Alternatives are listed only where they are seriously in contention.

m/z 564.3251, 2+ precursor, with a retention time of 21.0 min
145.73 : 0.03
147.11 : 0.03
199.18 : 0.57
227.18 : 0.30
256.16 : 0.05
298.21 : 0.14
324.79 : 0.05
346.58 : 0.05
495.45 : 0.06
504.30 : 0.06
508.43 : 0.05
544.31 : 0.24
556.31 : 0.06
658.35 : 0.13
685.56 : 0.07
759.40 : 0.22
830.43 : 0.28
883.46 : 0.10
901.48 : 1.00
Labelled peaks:
147.11	y1+ +K
544.31	y5+
658.35	y6+ +N
759.40	y7+ +T
830.43	y8+ +A
901.48	y9+ +A
227.18	b2+ +LL
298.21	b3+ +A
883.46	y9-H2O+
199.18	a2+
256.16	internal-LAA
Sequence: LLAATNPTAQK - 0.99
Chemical formula: C49H86N14O16
Explained intensity: 88%
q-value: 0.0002
Order not fixed by the main ion series: P7-Q10

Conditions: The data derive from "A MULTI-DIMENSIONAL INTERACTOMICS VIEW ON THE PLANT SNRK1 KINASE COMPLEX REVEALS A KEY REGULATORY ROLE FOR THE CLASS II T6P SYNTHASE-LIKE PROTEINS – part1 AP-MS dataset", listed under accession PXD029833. Species: Arabidopsis thaliana. Proteolysis was carried out with trypsin.